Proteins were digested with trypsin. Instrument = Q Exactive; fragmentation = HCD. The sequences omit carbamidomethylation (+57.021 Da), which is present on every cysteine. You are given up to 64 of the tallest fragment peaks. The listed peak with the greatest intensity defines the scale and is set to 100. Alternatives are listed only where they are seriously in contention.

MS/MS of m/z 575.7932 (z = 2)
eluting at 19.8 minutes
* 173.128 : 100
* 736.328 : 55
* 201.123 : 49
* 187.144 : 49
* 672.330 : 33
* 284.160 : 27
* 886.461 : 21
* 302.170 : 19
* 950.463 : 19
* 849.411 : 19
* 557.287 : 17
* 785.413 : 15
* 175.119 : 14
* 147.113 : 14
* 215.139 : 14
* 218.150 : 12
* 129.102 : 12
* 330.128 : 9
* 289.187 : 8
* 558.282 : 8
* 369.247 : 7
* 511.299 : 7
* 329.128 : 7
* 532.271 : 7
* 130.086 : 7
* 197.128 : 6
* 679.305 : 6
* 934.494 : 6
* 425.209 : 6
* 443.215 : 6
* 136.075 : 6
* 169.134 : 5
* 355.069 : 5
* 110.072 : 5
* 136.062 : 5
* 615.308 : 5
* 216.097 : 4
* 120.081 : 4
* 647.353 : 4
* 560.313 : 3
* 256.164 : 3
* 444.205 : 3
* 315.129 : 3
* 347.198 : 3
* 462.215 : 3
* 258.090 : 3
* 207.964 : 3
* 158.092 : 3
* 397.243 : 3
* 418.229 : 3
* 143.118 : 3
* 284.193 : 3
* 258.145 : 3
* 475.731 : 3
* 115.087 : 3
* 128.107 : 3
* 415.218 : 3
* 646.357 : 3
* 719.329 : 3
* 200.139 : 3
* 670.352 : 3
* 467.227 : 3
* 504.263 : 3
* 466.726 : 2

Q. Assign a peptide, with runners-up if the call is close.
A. SLTLGM[+15.9949]NEAAK
P(correct): 99%

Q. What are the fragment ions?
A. y1 147.113, y2 218.150, y3 289.187, y4 418.229, y5 532.271, y6 679.305, y7 736.328, y8 849.411, y8^2+ 425.209, y9 950.463, y9^2+ 475.731, b2 201.123, b3 302.170, y1-18 129.102, y1-17 130.086, y2-18 200.139, y6-64 615.308, y7-64 672.330, y8-64 785.413, y9-64 886.461, y9-18^2+ 466.726, b3-18 284.160, b4-18 397.243, a2 173.128, int. LT-28 187.144, int. LT-18 197.128, int. LT 215.139, int. NEA 315.129, y9-18^2+ isotope 467.227

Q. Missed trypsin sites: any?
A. No, none.

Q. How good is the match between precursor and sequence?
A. The calculated m/z comes out at 575.7923, for an error of +1.6 ppm.